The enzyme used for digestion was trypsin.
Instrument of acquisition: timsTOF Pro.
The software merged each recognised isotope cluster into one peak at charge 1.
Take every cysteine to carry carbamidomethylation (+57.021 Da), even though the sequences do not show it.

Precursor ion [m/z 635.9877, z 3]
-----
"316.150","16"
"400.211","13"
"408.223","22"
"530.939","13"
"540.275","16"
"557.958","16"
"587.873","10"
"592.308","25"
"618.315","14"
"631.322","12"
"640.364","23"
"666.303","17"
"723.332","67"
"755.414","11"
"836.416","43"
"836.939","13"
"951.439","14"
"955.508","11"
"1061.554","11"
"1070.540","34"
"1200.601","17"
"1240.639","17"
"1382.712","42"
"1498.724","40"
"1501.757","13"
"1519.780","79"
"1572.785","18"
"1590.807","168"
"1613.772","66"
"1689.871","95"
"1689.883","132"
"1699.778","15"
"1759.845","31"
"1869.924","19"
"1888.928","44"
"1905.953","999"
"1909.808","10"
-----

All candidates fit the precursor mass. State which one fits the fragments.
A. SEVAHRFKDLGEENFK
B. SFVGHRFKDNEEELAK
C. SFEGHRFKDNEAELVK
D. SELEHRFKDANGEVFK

(A)
The b and y ion matches total 17 for A, 3 for B, 2 for C and 2 for D.

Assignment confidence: firm
Peak labels: y_3 +NFK at 408.223 | y_5 +EE at 666.303 | y_6 +G at 723.332 | y_7 +L at 836.416 | y_8 +D at 951.439 | y_9++ +K at 540.275 | y_11 +RF at 1382.712 | y_12 +H at 1519.780 | y_13 +A at 1590.807 | y_13+++ at 530.939 | y_14 +V at 1689.871 | b_3 +SEV at 316.150 | b_8 at 955.508 | b_9 +D at 1070.540 | b_10++ +L at 592.308 | b_11 +G at 1240.639 | b_13 +EE at 1498.724 | b_15 +NF at 1759.845 | y_12-H2O at 1501.757 | y_13-H2O at 1572.785 | y_14-NH3++ at 836.939 | parent at 1905.953